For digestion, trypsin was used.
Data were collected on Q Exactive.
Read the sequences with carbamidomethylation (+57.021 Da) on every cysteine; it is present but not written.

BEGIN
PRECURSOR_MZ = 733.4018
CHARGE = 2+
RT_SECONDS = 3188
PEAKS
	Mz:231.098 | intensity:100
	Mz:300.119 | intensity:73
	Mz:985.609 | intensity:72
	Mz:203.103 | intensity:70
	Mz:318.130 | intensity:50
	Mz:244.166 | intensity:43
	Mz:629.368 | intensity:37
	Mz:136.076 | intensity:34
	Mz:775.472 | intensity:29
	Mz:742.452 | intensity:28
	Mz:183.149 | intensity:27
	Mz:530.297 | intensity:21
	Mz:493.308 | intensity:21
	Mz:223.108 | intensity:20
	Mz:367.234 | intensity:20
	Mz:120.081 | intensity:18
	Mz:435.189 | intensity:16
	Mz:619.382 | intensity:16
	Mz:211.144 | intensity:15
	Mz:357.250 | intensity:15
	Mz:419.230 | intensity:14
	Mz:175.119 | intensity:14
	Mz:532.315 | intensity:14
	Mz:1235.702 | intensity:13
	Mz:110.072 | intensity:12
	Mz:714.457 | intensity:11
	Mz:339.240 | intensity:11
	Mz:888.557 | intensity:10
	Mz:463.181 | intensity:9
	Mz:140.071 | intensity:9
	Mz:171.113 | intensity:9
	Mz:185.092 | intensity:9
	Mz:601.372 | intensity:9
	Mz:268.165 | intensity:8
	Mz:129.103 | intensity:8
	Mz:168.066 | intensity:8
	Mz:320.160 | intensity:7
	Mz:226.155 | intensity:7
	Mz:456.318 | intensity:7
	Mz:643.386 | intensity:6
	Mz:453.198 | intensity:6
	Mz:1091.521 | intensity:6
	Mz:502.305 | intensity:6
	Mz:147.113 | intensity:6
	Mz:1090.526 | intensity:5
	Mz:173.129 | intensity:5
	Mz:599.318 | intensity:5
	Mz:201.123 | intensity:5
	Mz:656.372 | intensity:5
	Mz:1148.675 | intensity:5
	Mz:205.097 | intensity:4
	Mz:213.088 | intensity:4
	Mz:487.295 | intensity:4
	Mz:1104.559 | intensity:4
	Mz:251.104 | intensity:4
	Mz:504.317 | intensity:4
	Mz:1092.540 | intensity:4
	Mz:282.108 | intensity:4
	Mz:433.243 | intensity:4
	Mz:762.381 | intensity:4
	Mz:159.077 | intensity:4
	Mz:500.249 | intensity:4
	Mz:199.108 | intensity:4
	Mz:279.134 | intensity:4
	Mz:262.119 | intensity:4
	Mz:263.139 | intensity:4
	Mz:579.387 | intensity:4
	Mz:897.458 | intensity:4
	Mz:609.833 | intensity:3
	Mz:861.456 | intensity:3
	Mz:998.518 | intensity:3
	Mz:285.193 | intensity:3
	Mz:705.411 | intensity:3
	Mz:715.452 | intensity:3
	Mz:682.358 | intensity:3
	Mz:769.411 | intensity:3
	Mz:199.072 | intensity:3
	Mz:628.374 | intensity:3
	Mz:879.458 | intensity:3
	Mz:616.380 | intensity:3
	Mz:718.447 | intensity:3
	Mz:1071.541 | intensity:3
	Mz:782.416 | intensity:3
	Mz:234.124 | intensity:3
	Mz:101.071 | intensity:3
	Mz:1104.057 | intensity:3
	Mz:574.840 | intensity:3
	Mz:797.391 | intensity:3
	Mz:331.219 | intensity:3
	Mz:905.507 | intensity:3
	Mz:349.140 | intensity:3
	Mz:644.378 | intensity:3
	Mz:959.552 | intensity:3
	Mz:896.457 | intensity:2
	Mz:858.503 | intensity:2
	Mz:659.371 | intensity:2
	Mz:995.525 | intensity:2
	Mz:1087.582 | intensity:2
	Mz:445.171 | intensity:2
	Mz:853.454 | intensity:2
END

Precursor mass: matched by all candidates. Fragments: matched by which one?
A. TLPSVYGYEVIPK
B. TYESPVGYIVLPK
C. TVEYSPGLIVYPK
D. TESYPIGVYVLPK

The answer is TESYPIGVYVLPK, option D. For the b and y ions, the match counts are 4 for A, 7 for B, 5 for C and 15 for D.

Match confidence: 0.99
Peak identities: 129.103 (y1-H2O), 136.076 (imm(Y)), 147.113 (y1), 171.113 (int. IG), 183.149 (int. PI-CO), 203.103 (a2), 211.144 (int. PI), 213.088 (b2-H2O), 223.108 (int. SY-CO), 226.155 (y2-H2O), 231.098 (b2), 244.166 (y2), 251.104 (int. SY), 263.139 (int. VY), 268.165 (int. PIG), 300.119 (b3-H2O), 318.130 (b3), 320.160 (int. GVY), 339.240 (y3-H2O), 357.250 (y3), 367.234 (int. PIGV), 419.230 (int. GVYV), 433.243 (int. IGVY), 456.318 (y4), 463.181 (b4-H2O), 493.308 (y9²⁺), 530.297 (int. PIGVY), 574.840 (y10²⁺), 619.382 (y5), 629.368 (int. PIGVYV), 718.447 (y6), 775.472 (y7), 888.557 (y8), 985.609 (y9), 1148.675 (y10), 1235.702 (y11)